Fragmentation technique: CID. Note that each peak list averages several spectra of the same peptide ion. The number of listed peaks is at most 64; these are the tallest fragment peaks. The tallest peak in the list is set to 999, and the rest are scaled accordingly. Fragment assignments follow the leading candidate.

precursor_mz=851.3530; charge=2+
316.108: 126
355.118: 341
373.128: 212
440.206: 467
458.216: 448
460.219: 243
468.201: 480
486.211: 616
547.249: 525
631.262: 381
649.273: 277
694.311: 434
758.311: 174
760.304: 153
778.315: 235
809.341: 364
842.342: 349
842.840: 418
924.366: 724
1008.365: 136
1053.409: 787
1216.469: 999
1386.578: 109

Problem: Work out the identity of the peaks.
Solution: {"460.219": "y4", "547.249": "y5", "694.311": "y6", "809.341": "y7", "924.366": "y8", "1053.409": "y9", "1216.469": "y10", "1386.578": "y12", "758.311": "y13^2", "316.108": "b3", "373.128": "b4", "486.211": "b5", "649.273": "b6", "778.315": "b7", "1008.365": "b9", "355.118": "b4-H2O", "468.201": "b5-H2O", "631.262": "b6-H2O", "760.304": "b7-H2O", "458.216": "a5", "842.342": "precursor-H2O^2", "842.840": "precursor-H2O^2 isotope"}

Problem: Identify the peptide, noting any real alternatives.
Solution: EGEGIYEDDFSGNNR
Assignment confidence: very strong

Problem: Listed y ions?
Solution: y4, y5, y6, y7, y8, y9, y10, y12 and y13.

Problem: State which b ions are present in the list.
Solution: b3, b4, b5, b6, b7 and b9.

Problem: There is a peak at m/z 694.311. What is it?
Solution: The annotation at m/z 694.311 is y6, which stands for the last 6 residues (FSGNNR), charge 1+.

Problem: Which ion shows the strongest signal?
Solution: The annotation at m/z 1216.469 is y10, which stands for the last 10 residues (YEDDFSGNNR), charge 1+.